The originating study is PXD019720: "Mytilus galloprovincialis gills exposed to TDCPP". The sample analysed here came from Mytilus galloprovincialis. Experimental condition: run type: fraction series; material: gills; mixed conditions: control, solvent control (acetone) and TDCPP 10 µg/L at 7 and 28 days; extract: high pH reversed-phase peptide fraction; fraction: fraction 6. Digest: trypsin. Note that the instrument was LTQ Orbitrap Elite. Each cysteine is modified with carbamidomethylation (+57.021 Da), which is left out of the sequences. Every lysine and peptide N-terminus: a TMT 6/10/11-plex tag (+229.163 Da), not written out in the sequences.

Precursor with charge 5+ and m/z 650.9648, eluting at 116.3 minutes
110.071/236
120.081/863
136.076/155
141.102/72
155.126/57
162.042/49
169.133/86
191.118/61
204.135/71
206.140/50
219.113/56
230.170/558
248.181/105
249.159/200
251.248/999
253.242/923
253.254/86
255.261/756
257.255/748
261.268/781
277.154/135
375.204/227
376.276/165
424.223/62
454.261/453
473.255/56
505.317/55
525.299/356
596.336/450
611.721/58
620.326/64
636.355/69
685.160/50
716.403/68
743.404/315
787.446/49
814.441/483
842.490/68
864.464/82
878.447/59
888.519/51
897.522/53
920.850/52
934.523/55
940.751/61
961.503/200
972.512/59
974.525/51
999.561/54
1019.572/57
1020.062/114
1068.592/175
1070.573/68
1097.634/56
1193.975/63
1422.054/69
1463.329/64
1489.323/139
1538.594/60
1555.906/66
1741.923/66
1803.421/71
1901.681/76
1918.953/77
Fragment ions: 376.276 = y1+, 505.317 = y2+, 636.355 = y3+, 864.464 = y5+, 454.261 = b2+, 525.299 = b3+, 596.336 = b4+, 743.404 = b5+, 814.441 = b6+, 961.503 = b7+, 424.223 = y5-NH3++, 110.071 = imm. H, 120.081 = imm. F, 230.170 = cleaved tag
Suggested sequence: SHAAFAFPPVSSKEDKVEMEK (very strong, 99%)
Calculated monoisotopic mass: 3249.7879 Da | Precursor error: -0.1 ppm | Cleavages seen: 10 of 20 | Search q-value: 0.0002 | From protein: Creatine kinase (MGAL_10B074657, A0A8B6CKS3) | Location: 123-143 | Precursor neutral mass: 3249.788 Da | Order taken from the database: S1-H2, P8-K16, V17-E18